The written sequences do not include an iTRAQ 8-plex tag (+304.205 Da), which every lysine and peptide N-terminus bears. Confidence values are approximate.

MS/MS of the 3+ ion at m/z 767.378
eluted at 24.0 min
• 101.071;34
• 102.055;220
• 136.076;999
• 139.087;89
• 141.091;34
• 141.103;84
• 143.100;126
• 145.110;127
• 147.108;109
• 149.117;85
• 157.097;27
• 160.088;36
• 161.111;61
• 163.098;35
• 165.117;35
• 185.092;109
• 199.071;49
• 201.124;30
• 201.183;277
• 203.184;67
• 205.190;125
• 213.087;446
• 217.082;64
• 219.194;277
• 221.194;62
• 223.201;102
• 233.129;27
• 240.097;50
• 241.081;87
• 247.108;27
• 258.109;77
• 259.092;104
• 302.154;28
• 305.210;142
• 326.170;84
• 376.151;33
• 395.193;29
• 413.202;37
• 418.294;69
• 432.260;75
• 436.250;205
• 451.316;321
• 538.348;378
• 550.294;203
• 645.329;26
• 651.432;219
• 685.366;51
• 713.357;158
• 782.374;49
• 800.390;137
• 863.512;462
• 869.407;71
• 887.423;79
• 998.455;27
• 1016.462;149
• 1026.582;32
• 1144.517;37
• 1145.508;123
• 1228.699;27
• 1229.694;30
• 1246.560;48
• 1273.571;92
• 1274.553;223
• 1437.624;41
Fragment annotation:
- y1+, 451.316
- y2+, 538.348
- y3+, 651.432
- y5+, 863.512
- y5++, 432.260
- y6+, 1026.582
- b1+, 436.250
- b2+, 550.294
- b3+, 713.357
- b4+, 800.390
- b5+, 887.423
- b6+, 1016.462
- b7+, 1145.508
- b8+, 1274.553
- b9+, 1437.624
- b4-H2O+, 782.374
- b5-H2O+, 869.407
- b6-H2O+, 998.455
- a3+, 685.366
- a8+, 1246.560
- internal-PD-CO, 185.092
- internal-SE-H2O, 199.071
- internal-LS, 201.124
- internal-PD, 213.087
- internal-SE, 217.082
- internal-EQ[Deamidated]-H2O, 241.081
- internal-EQ[Deamidated], 259.092
- internal-PDL, 326.170
- internal-YPD, 376.151
- internal-PDLS, 413.202
- imm. E, 102.055
- imm. Y, 136.076
- intact tag, 305.210
Sequence: MNYSSEQ[Deamidated]EYPDLSK
Probability correct: 95%
Formula: C86[13C]14H154N22[15N]2O35S
Share of listed intensity explained: 70%
Bonds covered: 12 of 13
Protein's organism: Acanthochromis polyacanthus
Neutral mass: 2299.112 Da
Stretches of unproven order: P10-D11

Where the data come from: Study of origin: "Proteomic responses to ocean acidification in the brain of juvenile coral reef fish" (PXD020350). Sample organism: Acanthochromis polyacanthus. Sample details: material: whole brain; time: juvenile, 5 weeks old; extract: protein, tryptic peptides, SCX fractionated; mixed channels: control and elevated CO2 (short-term, long-term, inter-generational) for sensitive and tolerant parental phenotypes. Digestion: trypsin. Measured on Q Exactive HF.